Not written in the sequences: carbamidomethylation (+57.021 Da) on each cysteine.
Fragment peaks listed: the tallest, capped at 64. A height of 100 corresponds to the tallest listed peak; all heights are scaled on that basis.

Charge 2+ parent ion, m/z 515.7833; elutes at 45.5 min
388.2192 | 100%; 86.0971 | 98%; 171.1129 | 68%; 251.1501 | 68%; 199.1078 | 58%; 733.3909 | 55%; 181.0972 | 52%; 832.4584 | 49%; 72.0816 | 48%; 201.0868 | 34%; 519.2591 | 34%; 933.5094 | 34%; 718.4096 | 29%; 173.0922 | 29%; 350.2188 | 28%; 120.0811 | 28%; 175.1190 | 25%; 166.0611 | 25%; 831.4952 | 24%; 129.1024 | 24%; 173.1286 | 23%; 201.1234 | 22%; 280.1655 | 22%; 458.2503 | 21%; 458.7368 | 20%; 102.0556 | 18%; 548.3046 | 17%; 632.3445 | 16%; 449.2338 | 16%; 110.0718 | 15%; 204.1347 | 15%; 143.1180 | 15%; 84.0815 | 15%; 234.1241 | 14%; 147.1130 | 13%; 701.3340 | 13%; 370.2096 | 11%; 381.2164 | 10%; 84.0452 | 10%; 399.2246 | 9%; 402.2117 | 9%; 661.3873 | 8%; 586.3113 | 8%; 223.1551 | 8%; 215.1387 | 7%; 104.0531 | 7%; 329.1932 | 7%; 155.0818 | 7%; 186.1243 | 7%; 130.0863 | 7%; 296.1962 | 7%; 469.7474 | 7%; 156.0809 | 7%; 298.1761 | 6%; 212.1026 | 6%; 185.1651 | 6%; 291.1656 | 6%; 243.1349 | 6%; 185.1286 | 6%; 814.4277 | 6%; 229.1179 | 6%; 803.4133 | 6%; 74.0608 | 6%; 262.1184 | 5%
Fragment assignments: 147.1130 [y1 +K], 204.1347 [y2 +G], 291.1656 [y3 +S], 388.2192 [y4 +P], 519.2591 [y5 +M], 632.3445 [y6 +I], 733.3909 [y7 +T], 832.4584 [y8 +V], 933.5094 [y9 +T], 199.1078 [b2 +PT], 298.1761 [b3 +V], 399.2246 [b4 +T], 129.1024 [y1-H2O], 130.0863 [y1-NH3], 186.1243 [y2-H2O], 370.2096 [y4-H2O], 458.2503 [y9-H2O++], 181.0972 [b2-H2O], 280.1655 [b3-H2O], 381.2164 [b4-H2O], 171.1129 [a2], 173.1286 [internal-TV-CO], 201.1234 [internal-TV], 215.1387 [internal-TI], 72.0816 [imm(V)], 74.0608 [imm(T)], 84.0815 [imm(K-NH3)], 86.0971 [imm(L/I)], 104.0531 [imm(M)]
Best hit: PTVTIMPSGK
Posterior probability: 99%
Mods: none
Formula: C45H79N11O14S
Monoisotopic mass: 1029.5529 Da
Backbone bonds with an ion: 9 of 9
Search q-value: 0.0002
Source protein: 2Fe-2S iron-sulfur cluster binding domain-containing protein (EHO51_16820, A0A3G8M8C3)
Stretches of unproven order: none

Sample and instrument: Origin (species): Methylocystis hydrogenophila. The protein sample was treated with trypsin for digestion. The experiment used Q Exactive as its mass spectrometer.